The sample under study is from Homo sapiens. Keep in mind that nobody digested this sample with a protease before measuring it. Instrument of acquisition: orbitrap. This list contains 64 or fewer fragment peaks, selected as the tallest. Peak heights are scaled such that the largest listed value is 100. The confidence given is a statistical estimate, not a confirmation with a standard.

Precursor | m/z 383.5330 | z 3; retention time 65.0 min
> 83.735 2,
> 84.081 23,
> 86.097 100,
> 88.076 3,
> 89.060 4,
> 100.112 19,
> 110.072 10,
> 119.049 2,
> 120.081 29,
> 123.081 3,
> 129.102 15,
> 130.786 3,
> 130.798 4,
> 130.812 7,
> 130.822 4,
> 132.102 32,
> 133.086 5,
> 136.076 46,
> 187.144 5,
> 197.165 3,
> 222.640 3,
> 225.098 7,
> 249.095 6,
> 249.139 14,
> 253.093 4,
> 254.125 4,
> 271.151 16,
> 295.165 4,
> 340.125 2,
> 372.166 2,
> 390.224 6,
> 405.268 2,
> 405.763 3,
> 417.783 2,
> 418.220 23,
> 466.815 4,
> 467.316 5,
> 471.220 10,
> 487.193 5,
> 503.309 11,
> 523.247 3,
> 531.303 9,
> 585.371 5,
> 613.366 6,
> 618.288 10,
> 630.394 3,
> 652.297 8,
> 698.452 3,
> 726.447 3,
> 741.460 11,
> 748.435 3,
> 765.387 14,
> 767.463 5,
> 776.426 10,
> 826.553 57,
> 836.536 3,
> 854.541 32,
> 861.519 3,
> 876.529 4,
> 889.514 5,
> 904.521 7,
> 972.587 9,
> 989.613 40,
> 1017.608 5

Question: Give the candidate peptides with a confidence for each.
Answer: NRFIFSHDL
Assignment confidence: 0.99

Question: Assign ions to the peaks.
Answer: 86.097 is imm L/I; 110.072 is imm H; 120.081 is imm F; 132.102 is y1; 254.125 is b2-NH3; 271.151 is b2; 340.125 is int. SHD; 372.166 is int. FSH; 390.224 is a3; 418.220 is b3; 471.220 is y4; 487.193 is int. FSHD; 503.309 is a4; 531.303 is b4; 618.288 is y5